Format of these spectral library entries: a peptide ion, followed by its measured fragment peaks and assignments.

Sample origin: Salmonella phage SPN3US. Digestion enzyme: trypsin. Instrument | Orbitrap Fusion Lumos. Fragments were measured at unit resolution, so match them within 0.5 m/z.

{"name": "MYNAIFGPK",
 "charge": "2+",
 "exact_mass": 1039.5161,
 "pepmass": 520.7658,
 "mz_array": [104.1, 110.2, 120.1, 121.1, 129.1, 130.1, 136.1, 147.1, 175.1, 183.1, 185.2, 186.2, 187.1, 191.2, 192.1, 198.1, 199.1, 201.1, 204.1, 209.1, 211.2, 219.1, 222.1, 226.1, 227.1, 240.2, 242.1, 244.2, 258.2, 267.1, 268.1, 288.2, 295.2, 299.2, 301.2, 317.2, 339.2, 373.2, 392.3, 400.3, 448.2, 456.5, 473.4, 474.3, 488.2, 503.2, 511.9, 561.3, 588.3, 589.3, 622.4, 632.4, 701.3, 702.4, 729.4, 746.4, 751.4, 781.4, 783.6, 799.5, 815.5, 821.4, 822.4, 909.4],
 "intensity_array": [387, 137, 528, 107, 503, 155, 455, 130, 163, 160, 131, 95, 96, 618, 188, 151, 130, 120, 116, 124, 90, 223, 289, 198, 120, 116, 99, 227, 119, 1000, 102, 130, 145, 103, 324, 92, 105, 150, 120, 97, 379, 100, 97, 122, 100, 161, 277, 128, 136, 251, 110, 280, 123, 198, 115, 818, 127, 134, 252, 272, 198, 156, 387, 412],
 "assignment": ["", "", "imm(F)", "", "y1-H2O", "", "imm(Y)", "y1", "", "", "", "", "", "", "", "", "", "", "", "", "", "", "", "y2-H2O", "", "", "", "y2", "", "a2", "", "", "b2", "", "y3", "", "", "", "", "", "y4", "", "", "", "", "", "p-H2O^2+", "y5", "", "", "", "y6", "", "", "y7-NH3", "y7", "", "", "", "", "", "", "", "y8"]}
Estimated confidence: 99%